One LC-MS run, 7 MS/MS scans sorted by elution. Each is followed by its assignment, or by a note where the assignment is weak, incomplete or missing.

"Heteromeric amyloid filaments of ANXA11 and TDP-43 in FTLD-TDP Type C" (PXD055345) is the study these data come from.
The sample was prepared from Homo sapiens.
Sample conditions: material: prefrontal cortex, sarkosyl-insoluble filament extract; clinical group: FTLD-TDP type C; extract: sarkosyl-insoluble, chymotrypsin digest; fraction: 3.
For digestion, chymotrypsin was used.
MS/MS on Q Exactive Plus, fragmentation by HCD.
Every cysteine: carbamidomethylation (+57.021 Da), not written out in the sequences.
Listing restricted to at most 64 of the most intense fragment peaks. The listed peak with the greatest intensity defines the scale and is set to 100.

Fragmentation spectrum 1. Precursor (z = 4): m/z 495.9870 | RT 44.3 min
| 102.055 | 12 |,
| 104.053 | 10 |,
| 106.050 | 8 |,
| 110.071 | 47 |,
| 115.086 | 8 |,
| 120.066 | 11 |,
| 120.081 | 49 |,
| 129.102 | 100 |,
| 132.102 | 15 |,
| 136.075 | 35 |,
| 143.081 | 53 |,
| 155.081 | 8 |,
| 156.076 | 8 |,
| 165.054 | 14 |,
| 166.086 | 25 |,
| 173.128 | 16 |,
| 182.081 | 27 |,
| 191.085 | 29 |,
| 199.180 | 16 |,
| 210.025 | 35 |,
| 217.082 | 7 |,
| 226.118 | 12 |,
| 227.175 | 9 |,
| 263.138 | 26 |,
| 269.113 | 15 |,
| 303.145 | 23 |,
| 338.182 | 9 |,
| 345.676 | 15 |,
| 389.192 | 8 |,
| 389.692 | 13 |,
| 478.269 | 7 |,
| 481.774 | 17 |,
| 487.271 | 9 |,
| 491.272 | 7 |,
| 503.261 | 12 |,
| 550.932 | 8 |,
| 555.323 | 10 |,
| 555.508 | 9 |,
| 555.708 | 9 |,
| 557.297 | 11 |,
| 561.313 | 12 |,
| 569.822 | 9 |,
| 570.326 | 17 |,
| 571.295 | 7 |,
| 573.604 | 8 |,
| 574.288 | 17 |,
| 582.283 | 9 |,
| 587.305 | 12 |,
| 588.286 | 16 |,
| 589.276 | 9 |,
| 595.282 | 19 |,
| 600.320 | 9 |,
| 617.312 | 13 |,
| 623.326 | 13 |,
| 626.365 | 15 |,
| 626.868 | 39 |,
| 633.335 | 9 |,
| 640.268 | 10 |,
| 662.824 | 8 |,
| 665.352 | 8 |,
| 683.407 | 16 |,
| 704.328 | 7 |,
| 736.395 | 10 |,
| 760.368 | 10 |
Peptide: SMDKDCLRTGDKATVHF
Confidence: 0.90
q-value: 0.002 | Organism: Homo sapiens | Observed mass: 1979.919 Da | Order taken from the database: S1-M2, D3-K4, D5-D11, T14-V15
Fragment annotation: 120.081: immonium F, 110.071: immonium H, 191.085: a2, 166.086: y1, 303.145: y2, 574.288: y5, 588.286: y15+++, 503.261: y4, 557.297: y10-H2O++, 640.268: b11++, 104.053: immonium M, 760.368: y13++, 338.182: int TVH, 704.328: b12++

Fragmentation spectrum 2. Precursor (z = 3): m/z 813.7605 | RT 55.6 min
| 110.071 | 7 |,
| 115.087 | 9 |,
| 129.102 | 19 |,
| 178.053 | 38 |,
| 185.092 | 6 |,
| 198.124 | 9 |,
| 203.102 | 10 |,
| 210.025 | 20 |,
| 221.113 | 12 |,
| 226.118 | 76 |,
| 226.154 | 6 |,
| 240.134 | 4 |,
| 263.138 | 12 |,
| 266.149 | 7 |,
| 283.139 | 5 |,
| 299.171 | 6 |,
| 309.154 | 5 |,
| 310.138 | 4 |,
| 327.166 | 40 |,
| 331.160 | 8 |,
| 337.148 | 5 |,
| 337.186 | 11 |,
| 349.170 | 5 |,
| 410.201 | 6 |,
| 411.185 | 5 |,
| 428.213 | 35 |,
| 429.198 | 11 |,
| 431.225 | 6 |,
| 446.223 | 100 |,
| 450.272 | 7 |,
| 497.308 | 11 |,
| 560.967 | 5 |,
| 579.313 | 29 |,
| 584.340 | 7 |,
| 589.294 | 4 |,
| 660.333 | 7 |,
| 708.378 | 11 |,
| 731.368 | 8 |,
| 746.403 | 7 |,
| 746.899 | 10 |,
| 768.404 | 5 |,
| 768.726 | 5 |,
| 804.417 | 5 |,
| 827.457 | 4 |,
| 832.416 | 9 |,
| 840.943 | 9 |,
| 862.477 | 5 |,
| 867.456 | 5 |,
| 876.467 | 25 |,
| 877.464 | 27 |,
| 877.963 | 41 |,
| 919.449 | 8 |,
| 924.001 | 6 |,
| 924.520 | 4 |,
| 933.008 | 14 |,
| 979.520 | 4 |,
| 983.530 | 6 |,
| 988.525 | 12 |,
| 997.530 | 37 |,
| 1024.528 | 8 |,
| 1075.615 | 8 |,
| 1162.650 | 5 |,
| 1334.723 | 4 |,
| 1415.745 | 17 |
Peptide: unassigned
Observed mass: 2438.260 Da

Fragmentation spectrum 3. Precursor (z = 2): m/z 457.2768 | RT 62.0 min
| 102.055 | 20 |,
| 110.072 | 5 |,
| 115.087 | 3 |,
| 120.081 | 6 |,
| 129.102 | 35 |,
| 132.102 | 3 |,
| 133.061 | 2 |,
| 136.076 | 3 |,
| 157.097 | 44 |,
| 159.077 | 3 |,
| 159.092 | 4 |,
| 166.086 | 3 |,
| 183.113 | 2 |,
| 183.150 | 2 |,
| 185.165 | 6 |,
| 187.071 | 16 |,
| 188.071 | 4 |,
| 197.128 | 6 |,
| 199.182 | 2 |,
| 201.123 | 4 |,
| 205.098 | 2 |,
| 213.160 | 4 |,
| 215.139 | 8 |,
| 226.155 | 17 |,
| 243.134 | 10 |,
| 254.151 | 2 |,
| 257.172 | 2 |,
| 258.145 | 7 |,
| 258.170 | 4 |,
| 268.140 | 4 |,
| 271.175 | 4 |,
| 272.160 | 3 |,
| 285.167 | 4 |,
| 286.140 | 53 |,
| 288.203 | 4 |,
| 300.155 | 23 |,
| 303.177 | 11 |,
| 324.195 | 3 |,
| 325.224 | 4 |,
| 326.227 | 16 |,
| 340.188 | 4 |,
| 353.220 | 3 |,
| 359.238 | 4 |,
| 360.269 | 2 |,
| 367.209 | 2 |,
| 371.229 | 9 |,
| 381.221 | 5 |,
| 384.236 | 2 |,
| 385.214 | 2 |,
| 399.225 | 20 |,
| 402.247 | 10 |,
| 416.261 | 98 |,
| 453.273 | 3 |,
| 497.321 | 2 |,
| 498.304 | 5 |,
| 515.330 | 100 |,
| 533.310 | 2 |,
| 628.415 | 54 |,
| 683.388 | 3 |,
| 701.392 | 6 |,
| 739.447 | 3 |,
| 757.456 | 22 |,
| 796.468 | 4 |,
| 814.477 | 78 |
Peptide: VGELVGARL
Confidence: 0.90
Observed mass: 912.539 Da | Order taken from the database: none
Fragment annotation: 515.330: y5, 416.261: y4, 814.477: y8, 628.415: y6, 286.140: b3, 157.097: b2, 129.102: a2, 300.155: int GEL, 757.456: y7, 102.055: immonium E, 399.225: b4, 187.071: int GE, 243.134: int EL, 371.229: a4, 215.139: int EL-CO, 258.145: a3, 185.165: int LV-CO, 498.304: y5-NH3, 288.203: y2, 796.468: y8-H2O, 271.175: y2-NH3, 258.170: y5++, 359.238: y3, 213.160: int LV, 285.167: int GAR, 132.102: y1, 159.077: int GE-CO, 739.447: y7-H2O, 384.236: int VGAR

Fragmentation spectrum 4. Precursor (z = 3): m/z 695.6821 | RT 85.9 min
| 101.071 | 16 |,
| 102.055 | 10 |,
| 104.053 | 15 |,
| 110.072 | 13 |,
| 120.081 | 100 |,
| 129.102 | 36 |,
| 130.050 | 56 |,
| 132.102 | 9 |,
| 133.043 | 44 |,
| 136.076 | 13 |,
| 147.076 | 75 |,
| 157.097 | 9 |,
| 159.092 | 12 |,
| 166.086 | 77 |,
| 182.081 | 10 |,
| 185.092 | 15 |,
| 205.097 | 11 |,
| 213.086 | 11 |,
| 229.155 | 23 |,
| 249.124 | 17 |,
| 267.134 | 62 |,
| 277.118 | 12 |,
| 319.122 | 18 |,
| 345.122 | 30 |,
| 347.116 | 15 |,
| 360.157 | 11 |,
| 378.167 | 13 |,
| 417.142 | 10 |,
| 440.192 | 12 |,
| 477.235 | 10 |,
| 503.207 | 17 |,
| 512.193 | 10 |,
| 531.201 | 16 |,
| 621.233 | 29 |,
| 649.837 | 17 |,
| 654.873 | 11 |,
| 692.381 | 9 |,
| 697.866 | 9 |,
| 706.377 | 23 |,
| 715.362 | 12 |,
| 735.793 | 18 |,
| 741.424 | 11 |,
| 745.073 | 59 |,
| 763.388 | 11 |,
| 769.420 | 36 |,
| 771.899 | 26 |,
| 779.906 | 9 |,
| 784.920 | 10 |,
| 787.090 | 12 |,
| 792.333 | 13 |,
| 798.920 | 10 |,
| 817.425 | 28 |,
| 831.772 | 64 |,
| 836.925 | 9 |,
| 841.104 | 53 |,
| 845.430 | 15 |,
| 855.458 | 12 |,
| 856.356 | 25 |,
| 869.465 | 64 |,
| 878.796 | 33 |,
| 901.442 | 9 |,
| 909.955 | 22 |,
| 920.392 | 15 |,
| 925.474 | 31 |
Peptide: NPKANREKMTQIMFETF
Confidence: 0.90
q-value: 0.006 | Observed mass: 2084.024 Da | Order taken from the database: N1-Q11
Fragment annotation: 120.081: immonium F, 166.086: y1, 267.134: y2, 771.899: b13++, 706.377: b12++, 909.955: b15++, 249.124: y2-H2O, 649.837: b11++, 101.071: immonium Q, 845.430: b14++, 104.053: immonium M, 378.167: y3-H2O, 763.388: b13-NH3++, 102.055: immonium E, 901.442: b15-NH3++, 697.866: b12-NH3++, 836.925: b14-NH3++

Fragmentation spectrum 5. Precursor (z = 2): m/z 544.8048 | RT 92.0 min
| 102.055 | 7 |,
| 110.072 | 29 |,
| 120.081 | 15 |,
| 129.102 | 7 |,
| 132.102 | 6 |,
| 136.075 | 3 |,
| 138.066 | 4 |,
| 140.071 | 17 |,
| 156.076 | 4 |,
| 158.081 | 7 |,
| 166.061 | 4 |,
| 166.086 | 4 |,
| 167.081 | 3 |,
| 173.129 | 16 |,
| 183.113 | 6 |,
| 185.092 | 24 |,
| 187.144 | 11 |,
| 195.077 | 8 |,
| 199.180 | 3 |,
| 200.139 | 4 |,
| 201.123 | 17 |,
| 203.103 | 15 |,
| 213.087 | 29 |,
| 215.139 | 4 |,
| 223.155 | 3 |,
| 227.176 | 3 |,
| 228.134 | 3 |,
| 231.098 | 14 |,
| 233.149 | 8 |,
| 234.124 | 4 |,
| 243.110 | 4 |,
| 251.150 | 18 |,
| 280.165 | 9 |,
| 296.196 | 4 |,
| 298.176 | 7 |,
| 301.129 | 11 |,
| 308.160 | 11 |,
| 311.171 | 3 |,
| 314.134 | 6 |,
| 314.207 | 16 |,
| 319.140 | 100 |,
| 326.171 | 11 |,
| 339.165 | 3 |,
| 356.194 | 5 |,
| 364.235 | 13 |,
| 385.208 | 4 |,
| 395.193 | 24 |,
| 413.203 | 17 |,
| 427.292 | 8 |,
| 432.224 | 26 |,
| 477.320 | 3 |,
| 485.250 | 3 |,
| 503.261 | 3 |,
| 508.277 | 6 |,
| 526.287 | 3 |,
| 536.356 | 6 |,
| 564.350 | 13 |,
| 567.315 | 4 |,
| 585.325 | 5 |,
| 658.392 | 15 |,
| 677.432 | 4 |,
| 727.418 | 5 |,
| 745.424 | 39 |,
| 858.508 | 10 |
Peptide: ETISLIIHY
Confidence: 0.95
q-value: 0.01 | Organism: Homo sapiens | Observed mass: 1087.595 Da | Order taken from the database: E1-T2, H8-Y9
Fragment annotation: 319.140: y2, 745.424: y6, 110.072: immonium H, 213.087: b2-H2O, 432.224: y3, 251.150: int IH, 201.123: int IS, 413.203: b4-H2O, 173.129: int IS-CO, 314.207: int ISL, 658.392: y5, 203.103: a2, 231.098: b2, 364.235: int IIH, 301.129: y2-H2O, 326.171: b3-H2O, 187.144: int TI-CO, 858.508: y7, 427.292: int ISLI, 102.055: a1, 183.113: int IS-H2O, 727.418: y6-H2O, 215.139: int TI, 296.196: int ISL-H2O, 227.176: int LI, 477.320: int LIIH, 223.155: int IH-CO, 199.180: int LI-CO, 526.287: b5-H2O, 136.075: immonium Y

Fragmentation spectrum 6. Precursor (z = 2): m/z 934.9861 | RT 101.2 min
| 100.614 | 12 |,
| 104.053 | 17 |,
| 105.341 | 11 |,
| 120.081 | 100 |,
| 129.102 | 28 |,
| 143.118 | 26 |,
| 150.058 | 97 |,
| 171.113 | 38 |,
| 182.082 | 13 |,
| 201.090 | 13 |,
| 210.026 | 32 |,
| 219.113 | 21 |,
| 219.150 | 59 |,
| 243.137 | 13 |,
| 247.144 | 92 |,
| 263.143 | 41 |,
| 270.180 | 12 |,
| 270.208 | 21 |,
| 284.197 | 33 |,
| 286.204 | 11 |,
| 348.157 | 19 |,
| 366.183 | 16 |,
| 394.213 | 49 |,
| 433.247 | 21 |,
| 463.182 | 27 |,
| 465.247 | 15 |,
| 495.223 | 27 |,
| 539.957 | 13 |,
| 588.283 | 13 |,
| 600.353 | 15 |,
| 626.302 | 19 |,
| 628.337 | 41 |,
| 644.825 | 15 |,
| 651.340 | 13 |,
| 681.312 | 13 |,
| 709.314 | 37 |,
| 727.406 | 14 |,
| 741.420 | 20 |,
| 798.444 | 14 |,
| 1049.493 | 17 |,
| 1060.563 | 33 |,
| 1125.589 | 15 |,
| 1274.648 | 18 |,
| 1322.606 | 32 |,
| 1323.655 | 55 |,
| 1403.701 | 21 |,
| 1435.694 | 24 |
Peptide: not identified
Observed mass: 1867.958 Da

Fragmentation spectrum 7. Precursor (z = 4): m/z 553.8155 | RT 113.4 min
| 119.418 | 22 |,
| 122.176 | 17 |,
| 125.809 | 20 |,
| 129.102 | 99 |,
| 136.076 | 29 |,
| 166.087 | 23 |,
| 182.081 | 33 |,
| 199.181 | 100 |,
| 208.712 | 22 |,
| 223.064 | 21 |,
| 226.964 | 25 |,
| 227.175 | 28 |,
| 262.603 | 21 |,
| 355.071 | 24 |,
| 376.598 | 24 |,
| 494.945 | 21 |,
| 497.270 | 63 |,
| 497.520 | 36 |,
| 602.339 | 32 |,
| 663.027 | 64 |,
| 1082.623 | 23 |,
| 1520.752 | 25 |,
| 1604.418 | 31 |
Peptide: none found
Observed mass: 2211.233 Da